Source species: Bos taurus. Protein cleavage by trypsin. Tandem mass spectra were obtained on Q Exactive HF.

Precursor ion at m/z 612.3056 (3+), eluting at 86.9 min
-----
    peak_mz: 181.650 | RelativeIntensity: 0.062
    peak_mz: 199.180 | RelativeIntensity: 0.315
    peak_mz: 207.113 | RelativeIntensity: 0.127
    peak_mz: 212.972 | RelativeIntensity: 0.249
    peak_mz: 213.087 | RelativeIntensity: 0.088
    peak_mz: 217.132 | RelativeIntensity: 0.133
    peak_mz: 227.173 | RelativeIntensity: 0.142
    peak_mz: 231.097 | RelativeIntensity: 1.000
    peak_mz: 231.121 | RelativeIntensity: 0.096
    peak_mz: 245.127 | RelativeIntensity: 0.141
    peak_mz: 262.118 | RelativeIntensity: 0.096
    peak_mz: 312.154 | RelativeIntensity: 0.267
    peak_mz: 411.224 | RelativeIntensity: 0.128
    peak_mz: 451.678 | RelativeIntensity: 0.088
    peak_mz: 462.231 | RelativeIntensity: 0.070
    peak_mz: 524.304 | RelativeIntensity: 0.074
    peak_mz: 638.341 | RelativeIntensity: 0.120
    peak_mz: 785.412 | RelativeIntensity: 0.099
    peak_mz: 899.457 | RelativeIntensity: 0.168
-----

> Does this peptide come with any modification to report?
No, none to report.

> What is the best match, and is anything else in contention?
DPVVLNFNPFISFNPD (prob. 0.99)

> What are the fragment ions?
213.087,b2
217.132,internal-PF-28
231.097,y2
245.127,internal-PF
262.118,internal-NF
312.154,b3
411.224,b4
462.231,internal-ISFN
524.304,b5
638.341,b6
785.412,b7
899.457,b8